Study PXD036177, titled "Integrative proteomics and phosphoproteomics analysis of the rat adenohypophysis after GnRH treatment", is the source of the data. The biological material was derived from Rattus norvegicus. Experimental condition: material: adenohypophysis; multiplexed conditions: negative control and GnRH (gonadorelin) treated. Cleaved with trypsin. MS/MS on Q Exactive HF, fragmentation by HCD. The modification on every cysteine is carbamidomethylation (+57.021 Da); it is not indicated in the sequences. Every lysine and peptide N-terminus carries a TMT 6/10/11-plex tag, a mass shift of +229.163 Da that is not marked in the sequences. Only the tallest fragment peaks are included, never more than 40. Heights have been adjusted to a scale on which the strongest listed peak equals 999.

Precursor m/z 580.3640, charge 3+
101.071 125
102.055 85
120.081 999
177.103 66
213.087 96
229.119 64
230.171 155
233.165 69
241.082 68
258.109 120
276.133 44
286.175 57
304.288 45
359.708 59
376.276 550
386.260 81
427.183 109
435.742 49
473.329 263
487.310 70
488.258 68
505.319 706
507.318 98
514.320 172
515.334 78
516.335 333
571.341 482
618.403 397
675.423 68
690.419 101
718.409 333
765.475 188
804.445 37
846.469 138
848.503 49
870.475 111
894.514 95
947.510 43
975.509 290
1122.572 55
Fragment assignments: y1 376.276 | y2 473.329 | whole tag 230.171 | b6 870.475 | immonium E 102.055 | b3 515.334
Proposed sequence: LTAPEEVALLPK - medium
Precursor neutral mass: 1738.070 Da